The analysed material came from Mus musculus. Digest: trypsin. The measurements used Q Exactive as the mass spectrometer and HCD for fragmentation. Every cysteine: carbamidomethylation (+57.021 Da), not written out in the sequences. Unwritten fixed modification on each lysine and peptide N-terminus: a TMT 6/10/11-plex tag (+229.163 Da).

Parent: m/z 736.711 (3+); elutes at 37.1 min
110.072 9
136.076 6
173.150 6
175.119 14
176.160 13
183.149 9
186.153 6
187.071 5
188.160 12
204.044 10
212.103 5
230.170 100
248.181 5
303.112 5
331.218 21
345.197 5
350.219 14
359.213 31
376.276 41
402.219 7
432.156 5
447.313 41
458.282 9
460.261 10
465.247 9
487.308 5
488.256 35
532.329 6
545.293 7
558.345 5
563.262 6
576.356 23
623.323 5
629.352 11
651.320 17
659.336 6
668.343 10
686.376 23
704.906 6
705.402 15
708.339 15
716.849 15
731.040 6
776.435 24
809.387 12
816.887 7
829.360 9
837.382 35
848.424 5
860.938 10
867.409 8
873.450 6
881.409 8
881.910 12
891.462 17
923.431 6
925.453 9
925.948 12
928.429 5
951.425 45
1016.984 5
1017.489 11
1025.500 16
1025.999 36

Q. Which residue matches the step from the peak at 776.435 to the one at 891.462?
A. The spacing comes out at 115.027. That corresponds to aspartate (D), residue mass 115.027.

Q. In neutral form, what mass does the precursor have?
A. 2207.111 Da [(m/z − 1.00728) × 3].

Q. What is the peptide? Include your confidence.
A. EEYGENPLRDAEEAK (very strong, 99%)

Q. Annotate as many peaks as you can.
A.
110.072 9 ?
136.076 6 immonium Y
173.150 6 ?
175.119 14 ?
176.160 13 ?
183.149 9 ?
186.153 6 ?
187.071 5 GE internal
188.160 12 ?
204.044 10 ?
212.103 5 NP internal
230.170 100 tag ion
248.181 5 ?
303.112 5 ?
331.218 21 a1
345.197 5 ?
350.219 14 ?
359.213 31 b1
376.276 41 y1
402.219 7 ?
432.156 5 ?
447.313 41 y2
458.282 9 ?
460.261 10 a2
465.247 9 ?
487.308 5 ?
488.256 35 b2
532.329 6 ?
545.293 7 ?
558.345 5 y3-H2O
563.262 6 ?
576.356 23 y3
623.323 5 a3
629.352 11 y9++
651.320 17 b3
659.336 6 b9++
668.343 10 ?
686.376 23 y10++
704.906 6 ?
705.402 15 y4
708.339 15 b4
716.849 15 b10++
731.040 6 p-NH3+++
776.435 24 y5
809.387 12 a5
816.887 7 b12++
829.360 9 ?
837.382 35 b5
848.424 5 ?
860.938 10 y13++
867.409 8 ?
873.450 6 y6-H2O
881.409 8 b13++
881.910 12 b13++ iso1
891.462 17 y6
923.431 6 a6
925.453 9 y14++
925.948 12 y14++ iso1
928.429 5 ?
951.425 45 b6
1016.984 5 ?
1017.489 11 ?
1025.500 16 ?
1025.999 36 ?

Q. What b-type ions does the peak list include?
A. b1, b2, b3, b4, b5, b6, b9, b10, b12 and b13.

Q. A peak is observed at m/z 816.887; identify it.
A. The m/z 816.887 peak is b12++, meaning the first 12 residues (EEYGENPLRDAE), charge 2+.